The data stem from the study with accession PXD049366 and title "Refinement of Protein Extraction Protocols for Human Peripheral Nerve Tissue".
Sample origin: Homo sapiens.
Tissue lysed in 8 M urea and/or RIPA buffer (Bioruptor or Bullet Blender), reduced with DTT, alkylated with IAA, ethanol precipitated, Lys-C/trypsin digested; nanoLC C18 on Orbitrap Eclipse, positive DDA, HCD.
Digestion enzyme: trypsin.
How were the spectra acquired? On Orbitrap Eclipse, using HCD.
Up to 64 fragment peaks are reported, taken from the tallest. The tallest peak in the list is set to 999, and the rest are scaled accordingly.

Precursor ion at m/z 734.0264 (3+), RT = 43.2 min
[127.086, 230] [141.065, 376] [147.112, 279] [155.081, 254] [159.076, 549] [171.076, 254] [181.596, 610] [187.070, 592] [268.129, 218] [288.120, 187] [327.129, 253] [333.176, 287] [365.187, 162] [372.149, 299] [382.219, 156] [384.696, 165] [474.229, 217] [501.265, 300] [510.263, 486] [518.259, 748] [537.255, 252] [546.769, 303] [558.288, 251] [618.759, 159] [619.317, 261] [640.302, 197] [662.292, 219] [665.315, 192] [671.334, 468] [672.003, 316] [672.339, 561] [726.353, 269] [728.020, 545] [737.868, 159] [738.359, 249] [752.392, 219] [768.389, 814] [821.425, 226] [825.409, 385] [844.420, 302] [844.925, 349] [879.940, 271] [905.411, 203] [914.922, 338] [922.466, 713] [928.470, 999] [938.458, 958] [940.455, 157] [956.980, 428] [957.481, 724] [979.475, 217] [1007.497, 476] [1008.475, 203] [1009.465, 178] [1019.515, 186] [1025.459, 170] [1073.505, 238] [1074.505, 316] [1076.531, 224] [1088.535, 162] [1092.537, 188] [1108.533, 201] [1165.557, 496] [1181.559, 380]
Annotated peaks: y1 = 147.112; y3 = 333.176; y5 = 501.265; y6 = 558.288; y7 = 671.334; y8 = 768.389; y8²⁺ = 384.696; y9 = 825.409; y10 = 938.458; y11²⁺ = 518.259; y12 = 1092.537; y12²⁺ = 546.769; y16²⁺ = 737.868; y18²⁺ = 844.420; y19²⁺ = 879.940; y20²⁺ = 928.470; y21²⁺ = 956.980; y22²⁺ = 1007.497; y22³⁺ = 672.003; b2 = 187.070; b3 = 288.120; b8 = 726.353; b11 = 1009.465; b12 = 1108.533; b13 = 1165.557; y12-H2O = 1074.505; b4-H2O = 327.129; a2 = 159.076; parent-H2O³⁺ = 728.020; int(GP-CO) = 127.086; int(GP) = 155.081; int(P(ox)G) = 171.076; int(GPP(ox)) = 268.129; int(PAGR) = 382.219; y22³⁺ iso1 = 672.339; y18²⁺ iso1 = 844.925; y21²⁺ iso1 = 957.481
Putative IDs:
* GETGPAGRPGEVGPP(ox)GPP(ox)GPAGEK (70%)